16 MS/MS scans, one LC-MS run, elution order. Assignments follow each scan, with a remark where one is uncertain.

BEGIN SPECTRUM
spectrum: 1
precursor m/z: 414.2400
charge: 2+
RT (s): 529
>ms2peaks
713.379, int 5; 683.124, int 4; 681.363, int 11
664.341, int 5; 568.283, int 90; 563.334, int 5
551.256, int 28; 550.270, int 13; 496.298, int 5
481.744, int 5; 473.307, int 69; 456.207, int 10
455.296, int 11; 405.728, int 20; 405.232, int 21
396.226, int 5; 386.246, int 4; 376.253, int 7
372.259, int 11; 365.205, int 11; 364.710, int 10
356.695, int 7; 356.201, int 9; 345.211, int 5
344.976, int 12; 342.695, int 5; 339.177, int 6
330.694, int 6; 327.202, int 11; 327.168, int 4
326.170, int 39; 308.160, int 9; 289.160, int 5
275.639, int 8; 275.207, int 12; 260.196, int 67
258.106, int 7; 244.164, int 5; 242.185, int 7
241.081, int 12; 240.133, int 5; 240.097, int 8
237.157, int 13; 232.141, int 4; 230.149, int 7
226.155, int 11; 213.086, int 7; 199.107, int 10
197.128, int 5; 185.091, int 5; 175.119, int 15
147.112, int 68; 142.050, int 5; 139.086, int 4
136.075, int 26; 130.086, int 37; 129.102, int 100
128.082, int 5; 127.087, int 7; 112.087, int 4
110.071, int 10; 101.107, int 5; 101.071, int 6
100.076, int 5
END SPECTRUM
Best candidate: unidentified

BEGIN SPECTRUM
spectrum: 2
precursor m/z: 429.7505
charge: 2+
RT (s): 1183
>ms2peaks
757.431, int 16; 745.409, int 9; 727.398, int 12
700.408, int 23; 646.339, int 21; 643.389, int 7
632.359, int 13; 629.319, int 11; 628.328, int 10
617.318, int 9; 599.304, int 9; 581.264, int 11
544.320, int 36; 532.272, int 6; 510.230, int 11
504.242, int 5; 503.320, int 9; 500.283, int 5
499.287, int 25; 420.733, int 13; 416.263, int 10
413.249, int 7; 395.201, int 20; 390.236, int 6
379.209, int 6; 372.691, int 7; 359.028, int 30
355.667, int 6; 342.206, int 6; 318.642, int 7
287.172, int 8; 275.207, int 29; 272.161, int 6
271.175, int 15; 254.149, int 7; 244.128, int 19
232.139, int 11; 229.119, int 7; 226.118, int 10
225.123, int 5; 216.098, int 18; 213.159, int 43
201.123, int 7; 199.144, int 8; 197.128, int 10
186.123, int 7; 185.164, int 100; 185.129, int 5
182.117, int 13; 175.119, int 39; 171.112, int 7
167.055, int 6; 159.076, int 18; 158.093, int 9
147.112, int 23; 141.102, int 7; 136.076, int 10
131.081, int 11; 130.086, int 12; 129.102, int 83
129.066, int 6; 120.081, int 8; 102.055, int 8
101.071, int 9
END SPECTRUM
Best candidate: TGGRAAAVR - 50%; LVEADALK - 25%; anything else - 25%
Another sequence also explains some of the peaks.
Fragment matches (first sequence):
a2	131.08
y1-NH3	158.09
b2	159.08
y1	175.12
b3	216.10
y7-NH3²⁺	342.21
y4	416.26
y6	643.39
y7	700.41
y8	757.43

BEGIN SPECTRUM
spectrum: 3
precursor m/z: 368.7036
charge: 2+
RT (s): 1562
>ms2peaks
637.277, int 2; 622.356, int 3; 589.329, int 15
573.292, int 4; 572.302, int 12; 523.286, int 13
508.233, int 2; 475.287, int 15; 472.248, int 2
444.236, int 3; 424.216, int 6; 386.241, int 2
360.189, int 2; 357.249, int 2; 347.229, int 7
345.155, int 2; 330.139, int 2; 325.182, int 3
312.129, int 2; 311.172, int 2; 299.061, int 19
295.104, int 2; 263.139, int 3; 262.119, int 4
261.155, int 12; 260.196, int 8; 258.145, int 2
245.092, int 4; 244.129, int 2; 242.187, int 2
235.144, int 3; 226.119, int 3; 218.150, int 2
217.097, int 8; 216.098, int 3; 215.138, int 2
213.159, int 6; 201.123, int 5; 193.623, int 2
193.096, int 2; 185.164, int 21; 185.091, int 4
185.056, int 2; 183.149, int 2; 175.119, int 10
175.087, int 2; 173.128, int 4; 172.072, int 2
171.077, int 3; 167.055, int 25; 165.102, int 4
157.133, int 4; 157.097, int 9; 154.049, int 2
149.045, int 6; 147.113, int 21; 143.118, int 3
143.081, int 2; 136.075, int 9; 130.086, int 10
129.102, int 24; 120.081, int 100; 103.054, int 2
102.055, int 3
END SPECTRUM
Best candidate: FNGASLK - 85%; anything else - 15%
Modifications: none
Calculated mass: 735.3915 Da
Matched intensity: 50%
Backbone bonds with an ion: 5 of 6
Fragment matches:
immonium F	120.08
y1-H2O	129.10
y1-NH3	130.09
y1	147.11
internal NG	172.07
y4-NH3²⁺	201.12
internal GAS	216.10
y2-H2O	242.19
b2-NH3	245.09
y2	260.20
b2	262.12
internal NGAS	330.14
y3	347.23
precursor-NH3²⁺	360.19
y5	475.29
y6-NH3	572.30
y6	589.33

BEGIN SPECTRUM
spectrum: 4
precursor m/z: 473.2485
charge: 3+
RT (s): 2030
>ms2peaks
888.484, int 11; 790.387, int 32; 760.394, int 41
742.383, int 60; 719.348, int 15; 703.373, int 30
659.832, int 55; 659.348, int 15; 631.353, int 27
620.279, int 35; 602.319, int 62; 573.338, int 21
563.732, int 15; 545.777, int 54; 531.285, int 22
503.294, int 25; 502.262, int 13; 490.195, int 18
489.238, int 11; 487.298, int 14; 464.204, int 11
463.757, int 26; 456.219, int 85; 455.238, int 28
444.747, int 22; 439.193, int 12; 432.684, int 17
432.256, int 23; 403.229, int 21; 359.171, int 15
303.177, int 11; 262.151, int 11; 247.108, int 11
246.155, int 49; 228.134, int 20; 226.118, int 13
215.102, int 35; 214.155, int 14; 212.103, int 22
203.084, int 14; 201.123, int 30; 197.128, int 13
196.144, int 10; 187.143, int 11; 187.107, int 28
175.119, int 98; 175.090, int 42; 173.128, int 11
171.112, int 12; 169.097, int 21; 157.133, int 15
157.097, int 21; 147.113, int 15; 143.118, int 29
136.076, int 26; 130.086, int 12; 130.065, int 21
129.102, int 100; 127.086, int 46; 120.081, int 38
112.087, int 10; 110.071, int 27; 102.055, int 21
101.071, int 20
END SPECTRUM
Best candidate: VDLSRGEGRC[+57.0215]IR - 95%
Modifications: carbamidomethylation on C10
Calculated mass: 1416.7256 Da
Matched intensity: 22%
Backbone bonds with an ion: 5 of 11
Fragment matches:
immonium E	102.06
immonium R-NH3	112.09
y1	175.12
a2	187.11
b2	215.10
y8²⁺	502.26
y9²⁺	545.78
y10²⁺	602.32
y11²⁺	659.83

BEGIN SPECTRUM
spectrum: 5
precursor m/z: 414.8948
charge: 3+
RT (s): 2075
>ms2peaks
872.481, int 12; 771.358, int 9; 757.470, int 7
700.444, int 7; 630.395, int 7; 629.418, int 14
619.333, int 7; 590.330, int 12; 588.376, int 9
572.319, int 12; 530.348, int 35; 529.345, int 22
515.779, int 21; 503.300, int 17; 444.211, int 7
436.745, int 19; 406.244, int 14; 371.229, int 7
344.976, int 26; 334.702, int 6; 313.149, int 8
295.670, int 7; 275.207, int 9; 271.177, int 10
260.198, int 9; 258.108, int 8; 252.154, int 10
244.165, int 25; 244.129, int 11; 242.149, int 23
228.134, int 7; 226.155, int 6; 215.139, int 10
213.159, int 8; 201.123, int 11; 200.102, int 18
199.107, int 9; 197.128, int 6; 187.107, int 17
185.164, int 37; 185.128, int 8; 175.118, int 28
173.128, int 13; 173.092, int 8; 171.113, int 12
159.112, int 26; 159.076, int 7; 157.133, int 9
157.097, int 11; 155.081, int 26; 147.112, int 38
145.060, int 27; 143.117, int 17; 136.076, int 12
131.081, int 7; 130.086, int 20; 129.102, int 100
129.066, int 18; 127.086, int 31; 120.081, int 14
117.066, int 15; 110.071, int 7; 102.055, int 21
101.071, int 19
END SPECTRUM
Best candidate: no peptide assigned

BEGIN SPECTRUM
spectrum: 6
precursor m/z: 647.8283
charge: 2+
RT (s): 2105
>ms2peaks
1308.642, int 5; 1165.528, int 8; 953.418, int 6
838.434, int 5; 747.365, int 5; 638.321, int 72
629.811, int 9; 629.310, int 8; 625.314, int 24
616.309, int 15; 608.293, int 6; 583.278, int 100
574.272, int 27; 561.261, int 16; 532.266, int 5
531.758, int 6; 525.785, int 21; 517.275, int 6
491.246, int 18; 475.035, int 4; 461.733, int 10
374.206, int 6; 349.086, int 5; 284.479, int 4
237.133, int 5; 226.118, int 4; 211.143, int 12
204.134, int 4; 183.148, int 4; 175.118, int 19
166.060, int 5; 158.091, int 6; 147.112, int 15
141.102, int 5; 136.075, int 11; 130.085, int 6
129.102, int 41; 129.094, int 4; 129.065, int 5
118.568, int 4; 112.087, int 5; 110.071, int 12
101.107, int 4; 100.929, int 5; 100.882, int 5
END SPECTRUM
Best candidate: unassigned

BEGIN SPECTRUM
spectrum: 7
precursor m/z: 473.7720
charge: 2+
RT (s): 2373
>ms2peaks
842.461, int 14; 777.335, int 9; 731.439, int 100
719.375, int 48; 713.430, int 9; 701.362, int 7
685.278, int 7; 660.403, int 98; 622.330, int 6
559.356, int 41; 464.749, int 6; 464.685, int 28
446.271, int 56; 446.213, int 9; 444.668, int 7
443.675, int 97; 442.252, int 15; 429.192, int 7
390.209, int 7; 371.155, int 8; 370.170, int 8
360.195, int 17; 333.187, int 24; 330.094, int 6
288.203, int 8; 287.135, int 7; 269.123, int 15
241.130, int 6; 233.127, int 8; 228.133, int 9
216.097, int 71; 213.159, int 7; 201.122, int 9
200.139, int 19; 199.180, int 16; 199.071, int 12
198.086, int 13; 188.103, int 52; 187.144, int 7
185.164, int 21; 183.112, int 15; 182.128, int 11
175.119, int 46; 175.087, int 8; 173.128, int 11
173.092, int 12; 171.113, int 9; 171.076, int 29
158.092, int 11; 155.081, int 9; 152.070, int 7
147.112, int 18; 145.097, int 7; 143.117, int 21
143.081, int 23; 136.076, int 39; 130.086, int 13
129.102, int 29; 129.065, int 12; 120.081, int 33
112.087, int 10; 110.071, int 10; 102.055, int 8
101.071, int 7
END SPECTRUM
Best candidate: NTATLLSAR - 90%
Modifications: none
Calculated mass: 945.5243 Da
Matched intensity: 49%
Backbone bonds with an ion: 6 of 8
Fragment matches:
immonium R-NH3	112.09
internal TA-CO	145.10
internal TA-H2O	155.08
y1-NH3	158.09
internal TA	173.09
internal LS-CO	173.13
y1	175.12
internal LS-H2O	183.11
a2	188.10
b2-H2O	198.09
b2-NH3	199.07
internal LS	201.12
b2	216.10
b3-H2O	269.12
b3	287.14
y3	333.19
b4-H2O	370.17
b4-NH3	371.16
y4	446.27
y5	559.36
y6	660.40
y7-H2O	713.43
y7	731.44

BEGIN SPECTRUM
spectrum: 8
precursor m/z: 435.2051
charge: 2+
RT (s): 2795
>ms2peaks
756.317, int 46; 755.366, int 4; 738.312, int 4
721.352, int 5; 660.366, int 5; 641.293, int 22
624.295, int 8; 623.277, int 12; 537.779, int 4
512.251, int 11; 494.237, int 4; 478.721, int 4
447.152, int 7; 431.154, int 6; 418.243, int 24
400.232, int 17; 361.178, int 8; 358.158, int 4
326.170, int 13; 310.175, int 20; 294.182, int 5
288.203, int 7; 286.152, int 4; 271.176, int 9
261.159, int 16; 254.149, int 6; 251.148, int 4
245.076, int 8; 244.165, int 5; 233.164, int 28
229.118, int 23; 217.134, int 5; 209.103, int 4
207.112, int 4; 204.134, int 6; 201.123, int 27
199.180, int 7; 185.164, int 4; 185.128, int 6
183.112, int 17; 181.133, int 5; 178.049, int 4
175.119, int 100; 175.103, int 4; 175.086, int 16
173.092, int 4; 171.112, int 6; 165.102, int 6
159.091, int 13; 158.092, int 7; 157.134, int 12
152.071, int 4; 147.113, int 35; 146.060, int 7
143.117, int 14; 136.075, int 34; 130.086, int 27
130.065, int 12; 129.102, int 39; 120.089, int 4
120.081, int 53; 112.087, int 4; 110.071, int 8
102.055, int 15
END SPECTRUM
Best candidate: no confident match

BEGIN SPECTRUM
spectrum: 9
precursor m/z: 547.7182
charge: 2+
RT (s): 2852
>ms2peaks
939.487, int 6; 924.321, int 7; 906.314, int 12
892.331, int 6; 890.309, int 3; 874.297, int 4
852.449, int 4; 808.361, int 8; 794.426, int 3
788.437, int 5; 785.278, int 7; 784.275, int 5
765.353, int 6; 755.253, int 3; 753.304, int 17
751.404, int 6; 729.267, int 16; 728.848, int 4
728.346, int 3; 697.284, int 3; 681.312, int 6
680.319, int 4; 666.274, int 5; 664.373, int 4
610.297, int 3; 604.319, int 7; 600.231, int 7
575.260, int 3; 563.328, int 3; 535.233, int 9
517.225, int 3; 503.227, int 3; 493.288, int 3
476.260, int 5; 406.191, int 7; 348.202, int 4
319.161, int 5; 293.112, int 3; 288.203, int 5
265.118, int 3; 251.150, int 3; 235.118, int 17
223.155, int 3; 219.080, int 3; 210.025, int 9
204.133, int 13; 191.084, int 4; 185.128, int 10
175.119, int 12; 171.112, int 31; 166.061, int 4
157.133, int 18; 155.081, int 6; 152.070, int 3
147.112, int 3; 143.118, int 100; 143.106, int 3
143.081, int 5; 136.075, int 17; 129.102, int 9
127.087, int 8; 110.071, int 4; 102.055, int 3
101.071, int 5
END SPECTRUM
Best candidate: no confident match

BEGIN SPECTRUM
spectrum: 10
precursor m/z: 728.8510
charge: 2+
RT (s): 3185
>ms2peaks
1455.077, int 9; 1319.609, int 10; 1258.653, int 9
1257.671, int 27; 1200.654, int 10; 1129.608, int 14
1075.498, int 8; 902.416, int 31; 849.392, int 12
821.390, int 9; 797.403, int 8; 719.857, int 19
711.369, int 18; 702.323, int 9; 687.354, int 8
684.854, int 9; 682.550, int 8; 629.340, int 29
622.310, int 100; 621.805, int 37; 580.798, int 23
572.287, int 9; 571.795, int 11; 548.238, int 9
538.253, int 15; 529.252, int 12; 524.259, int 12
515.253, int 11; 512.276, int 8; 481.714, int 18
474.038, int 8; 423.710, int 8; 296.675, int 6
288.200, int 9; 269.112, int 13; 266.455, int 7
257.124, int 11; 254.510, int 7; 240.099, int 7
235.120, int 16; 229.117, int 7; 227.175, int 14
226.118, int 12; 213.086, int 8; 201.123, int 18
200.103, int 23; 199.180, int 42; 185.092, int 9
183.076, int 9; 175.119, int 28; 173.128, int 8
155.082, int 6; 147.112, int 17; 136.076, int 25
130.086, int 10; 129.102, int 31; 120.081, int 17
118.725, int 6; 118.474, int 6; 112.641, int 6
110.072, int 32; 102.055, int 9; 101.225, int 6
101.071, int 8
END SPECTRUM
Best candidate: no confident match

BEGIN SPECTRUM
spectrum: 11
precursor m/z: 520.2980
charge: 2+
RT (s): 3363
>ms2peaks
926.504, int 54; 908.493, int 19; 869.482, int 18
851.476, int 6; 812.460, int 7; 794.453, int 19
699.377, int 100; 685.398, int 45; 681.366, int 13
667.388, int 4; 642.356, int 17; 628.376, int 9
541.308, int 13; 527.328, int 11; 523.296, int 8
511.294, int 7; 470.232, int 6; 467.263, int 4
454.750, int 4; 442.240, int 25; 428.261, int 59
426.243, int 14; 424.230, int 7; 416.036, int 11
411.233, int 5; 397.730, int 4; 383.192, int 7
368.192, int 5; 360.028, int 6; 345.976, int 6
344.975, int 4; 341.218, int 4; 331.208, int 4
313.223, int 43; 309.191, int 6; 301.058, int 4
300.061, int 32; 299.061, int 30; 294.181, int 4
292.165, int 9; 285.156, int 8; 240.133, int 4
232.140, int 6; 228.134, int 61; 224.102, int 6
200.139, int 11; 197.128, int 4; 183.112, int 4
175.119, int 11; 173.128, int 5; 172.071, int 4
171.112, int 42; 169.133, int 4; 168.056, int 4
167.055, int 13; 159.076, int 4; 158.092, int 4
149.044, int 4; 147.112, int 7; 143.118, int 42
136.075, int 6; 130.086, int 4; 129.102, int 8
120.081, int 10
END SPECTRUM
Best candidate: VQLQPEVAR - 30%; anything else - 70%
Fragment matches:
y1-NH3	158.09
y1	175.12
a2	200.14
b2	228.13
a3	313.22
b3	341.22
y7-H2O²⁺	397.73
internal QLQP	467.26
precursor-H2O²⁺	511.29
y6-H2O	681.37
y6	699.38
y7	812.46

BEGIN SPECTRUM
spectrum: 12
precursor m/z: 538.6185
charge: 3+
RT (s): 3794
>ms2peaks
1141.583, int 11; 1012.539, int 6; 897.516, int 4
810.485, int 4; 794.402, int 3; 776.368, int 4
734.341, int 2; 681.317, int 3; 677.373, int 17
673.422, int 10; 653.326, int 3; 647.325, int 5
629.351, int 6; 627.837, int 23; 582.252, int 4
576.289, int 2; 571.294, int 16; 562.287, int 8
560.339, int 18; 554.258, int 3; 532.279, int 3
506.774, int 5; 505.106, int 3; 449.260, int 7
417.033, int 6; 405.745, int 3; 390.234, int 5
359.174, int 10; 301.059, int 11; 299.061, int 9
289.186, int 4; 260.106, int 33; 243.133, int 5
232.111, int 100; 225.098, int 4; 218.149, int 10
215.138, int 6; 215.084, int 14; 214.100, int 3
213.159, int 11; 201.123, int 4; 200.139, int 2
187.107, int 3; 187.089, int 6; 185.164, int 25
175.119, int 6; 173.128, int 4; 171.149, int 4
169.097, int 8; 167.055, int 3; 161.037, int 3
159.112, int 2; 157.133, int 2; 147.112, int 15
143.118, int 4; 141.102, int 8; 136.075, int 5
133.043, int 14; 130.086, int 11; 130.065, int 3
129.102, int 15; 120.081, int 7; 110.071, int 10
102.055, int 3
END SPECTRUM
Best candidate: unassigned

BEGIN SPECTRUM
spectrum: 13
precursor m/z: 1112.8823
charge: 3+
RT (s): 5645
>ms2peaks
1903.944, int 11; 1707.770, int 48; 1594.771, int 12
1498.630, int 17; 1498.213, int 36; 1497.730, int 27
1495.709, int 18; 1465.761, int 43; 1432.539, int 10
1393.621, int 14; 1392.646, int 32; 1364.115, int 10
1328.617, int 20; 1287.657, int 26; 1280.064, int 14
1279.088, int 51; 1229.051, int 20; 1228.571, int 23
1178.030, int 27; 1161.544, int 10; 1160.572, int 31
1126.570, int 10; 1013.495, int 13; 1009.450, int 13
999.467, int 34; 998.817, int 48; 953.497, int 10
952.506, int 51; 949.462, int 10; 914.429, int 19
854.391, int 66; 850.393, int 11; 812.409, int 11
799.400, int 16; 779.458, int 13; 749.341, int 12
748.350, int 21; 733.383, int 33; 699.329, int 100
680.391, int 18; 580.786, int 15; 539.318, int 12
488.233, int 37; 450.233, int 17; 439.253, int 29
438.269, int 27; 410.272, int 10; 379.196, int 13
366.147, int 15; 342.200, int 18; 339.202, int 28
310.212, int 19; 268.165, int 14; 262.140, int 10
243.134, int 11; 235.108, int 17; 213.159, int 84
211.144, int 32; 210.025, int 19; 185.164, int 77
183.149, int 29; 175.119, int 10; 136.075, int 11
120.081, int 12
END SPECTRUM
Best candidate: none found

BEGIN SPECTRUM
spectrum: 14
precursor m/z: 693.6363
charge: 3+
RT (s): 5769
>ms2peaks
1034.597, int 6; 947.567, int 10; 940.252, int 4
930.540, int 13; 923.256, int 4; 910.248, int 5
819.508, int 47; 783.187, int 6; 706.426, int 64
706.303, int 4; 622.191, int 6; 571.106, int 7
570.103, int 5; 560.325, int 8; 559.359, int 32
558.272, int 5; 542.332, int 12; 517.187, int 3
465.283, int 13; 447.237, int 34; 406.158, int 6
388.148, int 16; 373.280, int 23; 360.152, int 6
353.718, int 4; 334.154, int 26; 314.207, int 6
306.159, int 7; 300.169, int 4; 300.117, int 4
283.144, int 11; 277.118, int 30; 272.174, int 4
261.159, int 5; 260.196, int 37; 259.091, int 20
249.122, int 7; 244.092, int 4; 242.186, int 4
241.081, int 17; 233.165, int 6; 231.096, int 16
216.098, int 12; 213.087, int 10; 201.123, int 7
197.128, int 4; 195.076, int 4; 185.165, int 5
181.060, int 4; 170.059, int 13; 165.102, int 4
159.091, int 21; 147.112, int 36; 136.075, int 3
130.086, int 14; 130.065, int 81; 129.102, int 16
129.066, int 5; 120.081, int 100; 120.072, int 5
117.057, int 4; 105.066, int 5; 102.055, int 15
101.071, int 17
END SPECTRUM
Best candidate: not identified

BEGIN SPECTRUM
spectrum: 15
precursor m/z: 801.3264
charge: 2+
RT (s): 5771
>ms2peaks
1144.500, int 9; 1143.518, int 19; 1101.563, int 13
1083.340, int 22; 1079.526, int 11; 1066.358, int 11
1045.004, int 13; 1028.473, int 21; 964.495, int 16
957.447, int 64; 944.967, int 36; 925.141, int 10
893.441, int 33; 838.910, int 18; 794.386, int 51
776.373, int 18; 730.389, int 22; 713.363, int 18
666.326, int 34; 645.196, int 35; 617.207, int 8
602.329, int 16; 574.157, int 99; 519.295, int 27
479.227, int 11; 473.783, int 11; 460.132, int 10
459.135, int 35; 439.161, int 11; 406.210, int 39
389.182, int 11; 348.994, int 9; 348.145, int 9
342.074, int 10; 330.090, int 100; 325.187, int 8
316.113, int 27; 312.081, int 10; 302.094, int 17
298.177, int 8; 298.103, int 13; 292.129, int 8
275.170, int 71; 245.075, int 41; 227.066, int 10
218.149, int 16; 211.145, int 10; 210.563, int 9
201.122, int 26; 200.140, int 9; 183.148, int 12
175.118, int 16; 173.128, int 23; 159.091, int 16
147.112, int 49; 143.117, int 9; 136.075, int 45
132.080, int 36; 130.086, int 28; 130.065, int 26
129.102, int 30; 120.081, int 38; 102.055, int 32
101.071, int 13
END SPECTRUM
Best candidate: unknown

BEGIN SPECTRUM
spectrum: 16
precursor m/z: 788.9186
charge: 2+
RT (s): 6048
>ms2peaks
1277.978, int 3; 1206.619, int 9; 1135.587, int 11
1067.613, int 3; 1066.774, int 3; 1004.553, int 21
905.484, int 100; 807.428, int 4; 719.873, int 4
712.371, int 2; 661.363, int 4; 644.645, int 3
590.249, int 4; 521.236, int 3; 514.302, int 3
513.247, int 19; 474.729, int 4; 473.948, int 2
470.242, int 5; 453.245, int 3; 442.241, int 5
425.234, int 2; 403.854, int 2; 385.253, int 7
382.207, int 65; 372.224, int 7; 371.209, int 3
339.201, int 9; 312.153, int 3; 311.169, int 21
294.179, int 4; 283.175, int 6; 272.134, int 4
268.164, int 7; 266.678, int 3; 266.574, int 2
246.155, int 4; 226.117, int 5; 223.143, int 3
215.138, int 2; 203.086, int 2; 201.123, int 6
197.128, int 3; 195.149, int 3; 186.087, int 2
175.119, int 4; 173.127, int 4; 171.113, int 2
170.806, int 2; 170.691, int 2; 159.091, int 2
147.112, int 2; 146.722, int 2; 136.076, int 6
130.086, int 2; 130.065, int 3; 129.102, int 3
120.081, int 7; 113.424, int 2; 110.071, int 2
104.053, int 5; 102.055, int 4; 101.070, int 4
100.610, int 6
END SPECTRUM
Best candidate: no reliable match

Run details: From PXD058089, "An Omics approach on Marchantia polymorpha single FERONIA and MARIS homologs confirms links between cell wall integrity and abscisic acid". The sample under study is from Marchantia polymorpha. Recorded for this sample: run type: fraction series; material: thallus with rhizoids; pooled conditions: Tak-1, Tak-2, Mpfer-1, Mpmri-1; extract: strong cation exchange fractionation; fraction: SCX fraction 7. Cleaved with trypsin. Recorded with HCD fragmentation (instrument: Q Exactive Plus).